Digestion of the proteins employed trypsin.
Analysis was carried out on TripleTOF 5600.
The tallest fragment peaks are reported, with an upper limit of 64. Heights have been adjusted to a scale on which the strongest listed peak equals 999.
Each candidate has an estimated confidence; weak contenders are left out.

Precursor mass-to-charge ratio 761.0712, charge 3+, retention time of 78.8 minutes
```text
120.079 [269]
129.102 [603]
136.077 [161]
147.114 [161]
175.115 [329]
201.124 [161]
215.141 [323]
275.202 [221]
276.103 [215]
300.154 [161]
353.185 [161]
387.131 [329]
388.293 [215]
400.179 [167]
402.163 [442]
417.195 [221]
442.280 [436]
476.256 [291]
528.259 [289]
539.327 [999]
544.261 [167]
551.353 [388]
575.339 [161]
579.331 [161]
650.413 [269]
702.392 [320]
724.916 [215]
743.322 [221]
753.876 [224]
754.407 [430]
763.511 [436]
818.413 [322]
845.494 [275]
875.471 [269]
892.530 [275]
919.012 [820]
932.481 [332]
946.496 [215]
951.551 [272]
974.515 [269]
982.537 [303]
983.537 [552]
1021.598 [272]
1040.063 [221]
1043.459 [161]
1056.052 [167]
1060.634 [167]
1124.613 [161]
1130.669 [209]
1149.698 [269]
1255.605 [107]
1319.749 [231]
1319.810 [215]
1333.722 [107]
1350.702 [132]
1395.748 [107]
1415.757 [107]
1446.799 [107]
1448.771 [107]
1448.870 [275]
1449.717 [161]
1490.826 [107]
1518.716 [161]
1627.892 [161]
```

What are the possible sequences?
SDLEM[+15.9949]QIEGLKEELVYLKK
Est. probability: 99%

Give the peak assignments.
919.012 -> y15++; 129.102 -> y1-H2O; 983.537 -> y16++; 763.511 -> y6; 551.353 -> y4; 845.494 -> y14++; 1021.598 -> y8; 650.413 -> y5; 974.515 -> y16-H2O++; 1149.698 -> y9; 1040.063 -> y17++; 1319.810 -> y11; 388.293 -> y3; 724.916 -> y12++; 575.339 -> y9++; 136.077 -> immonium Y; 147.114 -> y1; 300.154 -> internal-IEG; 1518.716 -> b13

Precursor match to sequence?
The theoretical value, m/z 761.0714, yields a relative error of -0.2 ppm.

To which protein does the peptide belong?
IF rod domain-containing protein (LOC109047310, A0A8C2BDE3), residues 197 to 215.

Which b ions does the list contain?
b13.